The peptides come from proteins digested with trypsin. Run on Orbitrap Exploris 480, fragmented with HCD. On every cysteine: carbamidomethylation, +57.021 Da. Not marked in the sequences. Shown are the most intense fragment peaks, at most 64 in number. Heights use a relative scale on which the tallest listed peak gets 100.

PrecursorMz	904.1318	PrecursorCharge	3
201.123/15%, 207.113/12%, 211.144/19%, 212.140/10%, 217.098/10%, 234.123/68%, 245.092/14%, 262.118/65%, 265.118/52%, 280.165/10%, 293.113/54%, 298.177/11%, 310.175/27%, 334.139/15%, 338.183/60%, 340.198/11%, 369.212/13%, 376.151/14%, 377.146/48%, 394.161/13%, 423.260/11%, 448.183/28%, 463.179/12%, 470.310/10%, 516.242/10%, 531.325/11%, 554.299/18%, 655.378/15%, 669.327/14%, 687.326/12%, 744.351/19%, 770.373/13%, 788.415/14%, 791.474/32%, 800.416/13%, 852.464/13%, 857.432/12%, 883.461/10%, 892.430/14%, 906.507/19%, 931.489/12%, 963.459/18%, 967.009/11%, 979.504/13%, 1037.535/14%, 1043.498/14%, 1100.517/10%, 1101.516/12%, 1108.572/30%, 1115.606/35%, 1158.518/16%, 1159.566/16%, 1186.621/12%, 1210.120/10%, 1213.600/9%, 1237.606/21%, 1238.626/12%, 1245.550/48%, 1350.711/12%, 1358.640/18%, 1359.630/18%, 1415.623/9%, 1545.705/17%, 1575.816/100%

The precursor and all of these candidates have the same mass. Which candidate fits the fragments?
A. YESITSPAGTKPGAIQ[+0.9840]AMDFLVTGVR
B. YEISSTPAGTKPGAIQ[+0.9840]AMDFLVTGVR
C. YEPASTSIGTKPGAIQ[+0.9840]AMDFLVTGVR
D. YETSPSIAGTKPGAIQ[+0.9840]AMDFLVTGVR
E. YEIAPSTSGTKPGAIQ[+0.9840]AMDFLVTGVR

Best fit: D
Ion types: b and y; matched: 13 for A, 13 for B, 12 for C, 15 for D and 12 for E.

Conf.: firm, 99%
What each peak is: a2 at 265.12 | internal PSI-18 at 280.17 | b2 at 293.11 | internal PSI at 298.18 | internal PSIA at 369.21 | b3-18 at 376.15 | b3 at 394.16 | b4-18 at 463.18 | y5 at 531.33 | y15^2 at 788.42 | y7 at 791.47 | y16^2 at 852.46 | y8 at 906.51 | y18^2 at 931.49 | y19^2 at 967.01 | y9 at 1037.54 | y10 at 1108.57 | y22^2 at 1115.61 | b24-18^2 at 1210.12 | y11 at 1237.61 | y12 at 1350.71 | y15 at 1575.82